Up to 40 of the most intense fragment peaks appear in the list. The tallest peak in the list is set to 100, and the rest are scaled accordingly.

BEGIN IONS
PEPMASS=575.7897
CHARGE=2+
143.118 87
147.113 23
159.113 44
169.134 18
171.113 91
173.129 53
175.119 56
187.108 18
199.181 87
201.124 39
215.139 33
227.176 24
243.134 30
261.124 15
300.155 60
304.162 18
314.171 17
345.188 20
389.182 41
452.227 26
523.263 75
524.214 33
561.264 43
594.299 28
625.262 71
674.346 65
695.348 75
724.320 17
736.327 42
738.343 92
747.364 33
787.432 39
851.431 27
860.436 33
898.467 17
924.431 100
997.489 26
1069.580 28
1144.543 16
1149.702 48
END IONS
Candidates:
* GLEILTDM(+15.99)SR | 0.99
Formula: C47H83N13O18S
Error: -4.5 ppm
Bond coverage: 6 of 9
Protein match: T-complex protein 1 subunit delta (Cct4, P80315)
Precursor neutral mass: 1149.565 Da
Order not fixed by the main ion series: G1-L2, D7-S9
Identified fragments: a(2) = 143.12 | b(2) = 171.11 | y(1) = 175.12 | b(3) = 300.16 | y(3)-CH4SO = 345.19 | y(4) = 524.21 | y(5)-CH4SO = 561.26 | y(5) = 625.26 | y(6)-CH4SO = 674.35 | y(6) = 738.34 | y(7)-CH4SO = 787.43 | y(7) = 851.43

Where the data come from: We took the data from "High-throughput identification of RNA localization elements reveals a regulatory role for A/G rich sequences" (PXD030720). The sample derives from Mus musculus. Recorded for this sample: material: RNA pull-down eluate from differentiated neuronal cell lysate; extract: desthiobiotinylated RNA affinity purification. Protease used: trypsin. The data come from Q Exactive HF. Note that fragments of known charge are reported as if singly charged.